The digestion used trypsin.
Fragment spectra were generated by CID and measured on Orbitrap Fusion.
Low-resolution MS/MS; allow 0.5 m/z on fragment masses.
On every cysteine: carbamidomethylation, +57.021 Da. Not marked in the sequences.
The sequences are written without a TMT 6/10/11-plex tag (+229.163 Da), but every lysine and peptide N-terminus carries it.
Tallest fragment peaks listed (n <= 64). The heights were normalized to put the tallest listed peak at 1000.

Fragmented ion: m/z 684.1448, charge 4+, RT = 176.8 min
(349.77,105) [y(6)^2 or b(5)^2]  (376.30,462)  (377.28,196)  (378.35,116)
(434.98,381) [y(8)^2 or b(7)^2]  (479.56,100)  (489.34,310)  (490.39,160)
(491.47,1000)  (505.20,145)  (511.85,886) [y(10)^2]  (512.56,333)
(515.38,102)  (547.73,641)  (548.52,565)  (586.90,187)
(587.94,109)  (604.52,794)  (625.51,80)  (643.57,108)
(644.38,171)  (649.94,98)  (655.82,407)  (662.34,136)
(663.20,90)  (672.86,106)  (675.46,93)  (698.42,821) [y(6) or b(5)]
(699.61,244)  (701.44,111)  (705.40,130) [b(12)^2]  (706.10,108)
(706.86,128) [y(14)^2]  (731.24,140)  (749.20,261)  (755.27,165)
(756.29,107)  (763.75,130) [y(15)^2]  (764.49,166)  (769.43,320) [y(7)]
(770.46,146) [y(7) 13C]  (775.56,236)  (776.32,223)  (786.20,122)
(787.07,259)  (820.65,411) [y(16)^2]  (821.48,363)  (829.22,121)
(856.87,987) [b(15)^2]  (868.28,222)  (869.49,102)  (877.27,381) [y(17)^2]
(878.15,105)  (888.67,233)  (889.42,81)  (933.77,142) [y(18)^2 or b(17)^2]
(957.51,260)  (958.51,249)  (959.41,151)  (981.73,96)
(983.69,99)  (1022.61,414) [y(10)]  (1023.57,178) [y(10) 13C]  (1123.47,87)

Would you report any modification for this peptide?
Modifications to report: none.

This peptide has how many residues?
Number of residues: 25.

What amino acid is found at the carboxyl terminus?
It is arginine (R).

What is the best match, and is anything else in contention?
#1 GAQVLGLLLLDSCAAPGVAPLDVVR	0.99

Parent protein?
Uncharacterized protein (PAPYR_698, A0ABQ8UU90), residues 296 to 320.

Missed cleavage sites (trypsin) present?
No missed cleavages.